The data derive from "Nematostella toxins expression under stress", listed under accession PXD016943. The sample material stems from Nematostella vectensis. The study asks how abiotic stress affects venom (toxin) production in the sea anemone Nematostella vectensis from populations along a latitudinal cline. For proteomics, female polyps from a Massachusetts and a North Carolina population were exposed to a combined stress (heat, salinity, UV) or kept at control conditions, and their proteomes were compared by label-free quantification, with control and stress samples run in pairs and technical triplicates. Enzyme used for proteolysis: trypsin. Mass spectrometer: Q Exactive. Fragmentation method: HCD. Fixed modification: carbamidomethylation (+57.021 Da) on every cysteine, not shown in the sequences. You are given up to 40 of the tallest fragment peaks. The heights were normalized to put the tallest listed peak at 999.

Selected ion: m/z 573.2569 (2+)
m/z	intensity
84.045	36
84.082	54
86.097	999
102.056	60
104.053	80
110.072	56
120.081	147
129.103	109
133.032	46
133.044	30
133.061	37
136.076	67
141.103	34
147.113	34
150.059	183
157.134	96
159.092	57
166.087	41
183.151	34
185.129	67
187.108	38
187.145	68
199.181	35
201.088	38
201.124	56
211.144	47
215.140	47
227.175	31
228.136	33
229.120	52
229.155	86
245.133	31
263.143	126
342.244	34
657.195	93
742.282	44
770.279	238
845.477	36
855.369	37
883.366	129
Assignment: DEHCDLILM
ID confidence: secure
Modifications: only the fixed ones; Monoisotopic mass: 1144.4893 Da; Bond coverage: 4 of 8; Source protein: UspA domain-containing protein (NEMVEDRAFT_v1g236573, A7RRQ2); Protein positions: 113-121; Organism: Nematostella vectensis; Order taken from the database: D1-D5
Labelled peaks:
150.059 → y1
263.143 → y2
657.195 → b5
770.279 → b6
883.366 → b7
245.133 → y2-H2O
742.282 → a6
855.369 → a7
199.181 → int LI-CO
201.124 → int DL-CO
227.175 → int LI
229.120 → int DL
84.045 → imm. E-H2O
86.097 → imm. L/I
102.056 → imm. E
104.053 → imm. M
110.072 → imm. H
133.044 → imm. C(cam)